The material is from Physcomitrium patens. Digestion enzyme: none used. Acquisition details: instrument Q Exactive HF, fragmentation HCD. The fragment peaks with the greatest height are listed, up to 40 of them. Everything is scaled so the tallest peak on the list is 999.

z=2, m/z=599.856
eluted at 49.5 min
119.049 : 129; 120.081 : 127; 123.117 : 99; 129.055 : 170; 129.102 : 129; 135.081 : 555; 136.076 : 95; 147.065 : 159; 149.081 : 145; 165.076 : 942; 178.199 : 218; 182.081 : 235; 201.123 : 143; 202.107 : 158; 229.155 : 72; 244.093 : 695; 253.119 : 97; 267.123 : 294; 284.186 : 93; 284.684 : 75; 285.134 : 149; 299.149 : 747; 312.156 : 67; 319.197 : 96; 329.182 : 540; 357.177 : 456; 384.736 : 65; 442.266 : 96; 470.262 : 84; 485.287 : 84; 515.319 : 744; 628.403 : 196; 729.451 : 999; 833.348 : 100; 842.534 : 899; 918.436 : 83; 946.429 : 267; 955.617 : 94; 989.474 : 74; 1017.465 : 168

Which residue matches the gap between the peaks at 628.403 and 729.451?
The residue mass of threonine (T) is 101.048, which matches the gap of 101.048.

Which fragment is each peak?
319.197 is y3, 515.319 is y5, 628.403 is y6, 729.451 is y7, 842.534 is y8, 955.617 is y9, 244.093 is b3, 357.177 is b4, 470.262 is b5, 129.102 is y1-H2O, 329.182 is a4, 442.266 is a5

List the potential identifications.
1. AGDIITIPVATK (0.99)

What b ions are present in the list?
b3, b4 and b5.

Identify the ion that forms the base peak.
m/z 729.451 is identified as y7, representing the last 7 residues (TIPVATK), charge 1+.

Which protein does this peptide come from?
LysM domain-containing protein (PHYPA_026757, A0A2K1IME1), residues 293 to 304.

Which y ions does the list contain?
y3, y5, y6, y7, y8 and y9.